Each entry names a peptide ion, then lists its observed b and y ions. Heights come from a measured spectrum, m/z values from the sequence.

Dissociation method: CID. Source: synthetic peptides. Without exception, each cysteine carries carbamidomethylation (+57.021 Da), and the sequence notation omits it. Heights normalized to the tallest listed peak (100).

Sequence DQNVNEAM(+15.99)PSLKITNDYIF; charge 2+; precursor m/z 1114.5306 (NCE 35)
358.136 | 1 [b3]
442.234 | 1 [y3]
457.204 | 5 [b4]
607.327 | 4 [y10 2+]
671.304 | 2 [y5]
700.290 | 4 [b6]
771.327 | 4 [b7]
772.351 | 4 [y6]
836.404 | 5 [b15 2+]
885.435 | 9 [y7]
886.432 | 3 [y15 2+]
893.917 | 6 [b16 2+]
918.362 | 24 [b8]
935.966 | 2 [y16 2+]
975.449 | 38 [b17 2+]
992.988 | 3 [y17 2+]
1013.530 | 15 [y8]
1015.415 | 6 [b9]
1031.991 | 100 [b18 2+]
1057.017 | 3 [y18 2+]
1126.614 | 2 [y9]
1213.646 | 3 [y10]
1215.531 | 8 [b11]
1310.699 | 61 [y11]
1343.626 | 4 [b12]
1456.710 | 13 [b13]
1457.734 | 15 [y12]
1528.772 | 7 [y13]
1557.758 | 8 [b14]
1657.814 | 3 [y14]
1671.801 | 4 [b15]
1771.857 | 7 [y15]
1786.828 | 5 [b16]

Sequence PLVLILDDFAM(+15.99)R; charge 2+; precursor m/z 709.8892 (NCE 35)
211.144 | 9 [b2]
310.213 | 28 [b3]
322.154 | 3 [y2]
393.191 | 6 [y3]
423.297 | 38 [b4]
498.745 | 2 [y8 2+]
536.381 | 42 [b5]
540.260 | 13 [y4]
555.287 | 2 [y9 2+]
604.821 | 3 [y10 2+]
649.465 | 34 [b6]
655.287 | 24 [y5]
661.363 | 1 [y11 2+]
764.492 | 16 [b7]
770.314 | 68 [y6]
879.519 | 10 [b8]
883.398 | 100 [y7]
996.482 | 52 [y8]
1026.587 | 4 [b9]
1097.624 | 4 [b10]
1109.566 | 35 [y9]
1208.634 | 18 [y10]
1244.660 | 3 [b11]
1321.718 | 1 [y11]

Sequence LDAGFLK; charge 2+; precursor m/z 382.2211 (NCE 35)
147.113 | 3 [y1]
229.118 | 52 [b2]
260.197 | 2 [y2]
300.155 | 6 [b3]
407.265 | 1 [y3]
464.287 | 12 [y4]
504.245 | 2 [b5]
535.324 | 100 [y5]
617.329 | 2 [b6]
650.351 | 30 [y6]

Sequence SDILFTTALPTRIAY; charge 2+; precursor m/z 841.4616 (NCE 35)
253.118 | 1 [y2]
316.150 | 2 [b3]
366.202 | 1 [y3]
429.234 | 2 [b4]
522.303 | 2 [y4]
576.303 | 5 [b5]
623.351 | 2 [y5]
658.864 | 13 [b12 2+]
677.350 | 7 [b6]
715.406 | 9 [b13 2+]
720.404 | 100 [y6]
750.925 | 31 [b14 2+]
778.398 | 3 [b7]
833.488 | 17 [y7]
849.435 | 7 [b8]
904.525 | 11 [y8]
962.519 | 36 [b9]
1005.573 | 8 [y9]
1106.620 | 10 [y10]
1160.620 | 1 [b11]
1253.689 | 6 [y11]
1316.721 | 6 [b12]
1429.805 | 9 [b13]
1500.842 | 2 [b14]

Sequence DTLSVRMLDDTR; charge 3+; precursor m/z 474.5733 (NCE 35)
175.119 | 1 [y1]
217.082 | 15 [b2]
276.167 | 12 [y2]
310.156 | 2 [y5 2+]
330.166 | 4 [b3]
336.687 | 1 [b6 2+]
375.676 | 1 [y6 2+]
391.194 | 2 [y3]
417.198 | 8 [b4]
453.727 | 8 [y7 2+]
458.750 | 7 [b8 2+]
503.261 | 18 [y8 2+]
506.221 | 15 [y4]
516.266 | 3 [b5]
546.777 | 93 [y9 2+]
573.777 | 2 [b10 2+]
603.319 | 100 [y10 2+]
619.305 | 6 [y5]
624.300 | 1 [b11 2+]
653.843 | 4 [y11 2+]
750.345 | 1 [y6]
803.408 | 2 [b7]

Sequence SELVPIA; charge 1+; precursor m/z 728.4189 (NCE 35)
217.082 | 2 [b2]
300.192 | 100 [y3]
330.166 | 10 [b3]
399.260 | 3 [y4]
429.234 | 23 [b4]
512.344 | 2 [y5]
526.287 | 2 [b5]
639.371 | 20 [b6]

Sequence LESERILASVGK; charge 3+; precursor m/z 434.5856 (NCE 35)
243.134 | 11 [b2]
364.701 | 1 [b6 2+]
390.235 | 2 [y4]
421.243 | 3 [b7 2+]
461.272 | 5 [y5]
486.795 | 2 [y9 2+]
530.311 | 100 [y10 2+]
574.356 | 2 [y6]
594.833 | 20 [y11 2+]

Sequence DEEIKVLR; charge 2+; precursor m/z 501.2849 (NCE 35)
175.119 | 10 [y1]
245.077 | 46 [b2]
258.187 | 1 [y4 2+]
288.203 | 26 [y2]
314.729 | 13 [y5 2+]
374.119 | 74 [b3]
379.250 | 32 [y6 2+]
387.271 | 60 [y3]
443.771 | 89 [y7 2+]
487.203 | 16 [b4]
515.366 | 100 [y4]
615.298 | 2 [b5]
628.450 | 77 [y5]
714.367 | 11 [b6]
757.493 | 39 [y6]
827.451 | 9 [b7]

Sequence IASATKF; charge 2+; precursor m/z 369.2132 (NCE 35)
166.086 | 10 [y1]
185.128 | 42 [b2]
272.160 | 3 [b3]
277.153 | 2 [y5 2+]
286.674 | 1 [b6 2+]
294.181 | 2 [y2]
312.671 | 2 [y6 2+]
343.198 | 2 [b4]
395.229 | 4 [y3]
444.245 | 2 [b5]
466.266 | 6 [y4]
553.298 | 100 [y5]
572.340 | 9 [b6]
624.335 | 12 [y6]

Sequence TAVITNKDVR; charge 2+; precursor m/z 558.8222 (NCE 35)
173.092 | 3 [b2]
175.119 | 6 [y1]
272.160 | 6 [b3]
274.187 | 100 [y2]
366.704 | 2 [y6 2+]
385.245 | 1 [b4]
389.214 | 2 [y3]
423.246 | 6 [y7 2+]
472.780 | 14 [y8 2+]
508.298 | 2 [y9 2+]
517.309 | 2 [y4]
631.352 | 5 [y5]
728.430 | 2 [b7]
732.400 | 18 [y6]
843.457 | 97 [b8]
845.484 | 12 [y7]
942.525 | 2 [b9]
944.552 | 3 [y8]

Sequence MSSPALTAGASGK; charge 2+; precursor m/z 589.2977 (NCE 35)
204.134 | 4 [y2]
219.080 | 23 [b2]
245.635 | 3 [y6 2+]
291.166 | 9 [y3]
306.112 | 22 [b3]
362.203 | 2 [y4]
388.219 | 3 [y9 2+]
403.165 | 2 [b4]
419.225 | 15 [y5]
436.745 | 6 [y10 2+]
474.202 | 7 [b5]
480.261 | 14 [y11 2+]
490.262 | 16 [y6]
523.777 | 3 [y12 2+]
688.333 | 5 [b7]
704.394 | 12 [y8]
759.371 | 6 [b8]
775.431 | 6 [y9]
816.392 | 3 [b9]
872.484 | 81 [y10]
887.429 | 6 [b10]
959.516 | 100 [y11]
974.461 | 5 [b11]
1031.483 | 6 [b12]

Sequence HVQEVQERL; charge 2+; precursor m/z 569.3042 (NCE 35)
237.135 | 36 [b2]
288.203 | 5 [y2]
365.193 | 2 [b3]
417.246 | 3 [y3]
494.236 | 7 [b4]
500.775 | 2 [y8 2+]
503.757 | 15 [b8 2+]
545.304 | 10 [y4]
593.304 | 5 [b5]
644.373 | 12 [y5]
721.363 | 3 [b6]
773.415 | 19 [y6]
850.405 | 3 [b7]
901.474 | 100 [y7]
1000.542 | 18 [y8]